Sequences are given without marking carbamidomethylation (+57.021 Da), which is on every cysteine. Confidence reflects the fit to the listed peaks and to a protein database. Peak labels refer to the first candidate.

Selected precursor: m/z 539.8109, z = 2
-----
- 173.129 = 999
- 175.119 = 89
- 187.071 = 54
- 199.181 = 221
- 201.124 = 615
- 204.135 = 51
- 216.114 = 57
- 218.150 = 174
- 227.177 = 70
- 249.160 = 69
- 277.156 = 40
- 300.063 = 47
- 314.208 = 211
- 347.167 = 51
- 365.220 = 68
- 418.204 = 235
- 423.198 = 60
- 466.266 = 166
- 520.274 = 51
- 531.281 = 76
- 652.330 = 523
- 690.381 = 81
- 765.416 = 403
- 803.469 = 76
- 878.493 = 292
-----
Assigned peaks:
218.15  y(2)
365.22  y(3)
466.27  y(4)
652.33  y(6)
765.42  y(7)
878.49  y(8)
201.12  b(2)
314.21  b(3)
173.13  a(2)
187.07  internal GE
199.18  internal II-CO
227.18  internal II
Interpretation: SIILGETFAK
Probability correct: 99%
Alternative assignments: n/a
Modified residues: none
Chemical formula: C50H83N11O15
Theoretical neutral mass: 1077.6070 Da
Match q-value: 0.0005
Precursor neutral mass: 1077.607 Da
Residues whose order the peaks leave open: S1-I2, G5-E6, A9-K10

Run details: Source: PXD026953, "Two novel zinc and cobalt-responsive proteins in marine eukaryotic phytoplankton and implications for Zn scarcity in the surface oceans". Sample conditions: organism: Thalassiosira pseudonana; strain: CCMP1335; material: whole cells; treatment: cobalt added (no zinc); time: log phase; medium: EDTA-buffered trace metal seawater medium. Proteolysis: trypsin. Tandem mass spectra were obtained on Q Exactive.